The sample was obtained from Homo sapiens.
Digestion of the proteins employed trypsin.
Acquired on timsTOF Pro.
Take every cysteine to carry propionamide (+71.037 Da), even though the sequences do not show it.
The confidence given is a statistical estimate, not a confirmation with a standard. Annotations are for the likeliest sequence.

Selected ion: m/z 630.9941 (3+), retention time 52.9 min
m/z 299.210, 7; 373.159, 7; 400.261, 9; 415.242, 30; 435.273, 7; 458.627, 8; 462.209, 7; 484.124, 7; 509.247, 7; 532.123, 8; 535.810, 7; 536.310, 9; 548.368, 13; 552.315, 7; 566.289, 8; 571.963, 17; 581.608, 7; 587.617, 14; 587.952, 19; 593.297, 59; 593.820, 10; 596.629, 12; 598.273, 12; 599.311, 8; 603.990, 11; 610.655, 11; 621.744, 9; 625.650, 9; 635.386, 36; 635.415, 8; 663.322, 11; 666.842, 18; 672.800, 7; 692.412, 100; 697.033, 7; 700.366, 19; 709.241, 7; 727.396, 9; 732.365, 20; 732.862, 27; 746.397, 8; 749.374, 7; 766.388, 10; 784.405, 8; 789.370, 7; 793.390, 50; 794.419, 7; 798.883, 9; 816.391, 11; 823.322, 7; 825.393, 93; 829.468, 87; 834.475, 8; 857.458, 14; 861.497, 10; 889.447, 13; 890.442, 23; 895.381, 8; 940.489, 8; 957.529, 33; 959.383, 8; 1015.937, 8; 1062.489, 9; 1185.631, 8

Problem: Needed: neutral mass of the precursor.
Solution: 1889.960 Da, where the mass equals 3 times (m/z − 1.00728).

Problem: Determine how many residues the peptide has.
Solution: 16 residues long.

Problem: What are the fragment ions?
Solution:
299.210: b3
415.242: y7^2
435.273: y3
535.810: y9^2
536.310: y9^2 M+1
593.297: y15^3
635.386: y5
666.842: y11^2
692.412: y6
700.366: y12-64^2
732.365: y12^2
732.862: y12^2 M+1
793.390: b14-18^2
816.391: y14-18^2
825.393: y14^2
829.468: y7
889.447: y15^2
940.489: y8-17
957.529: y8
1062.489: b9
1185.631: y10

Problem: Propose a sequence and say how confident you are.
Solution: LKGEMM[Oxidation]DLQHGSLFLR, 95%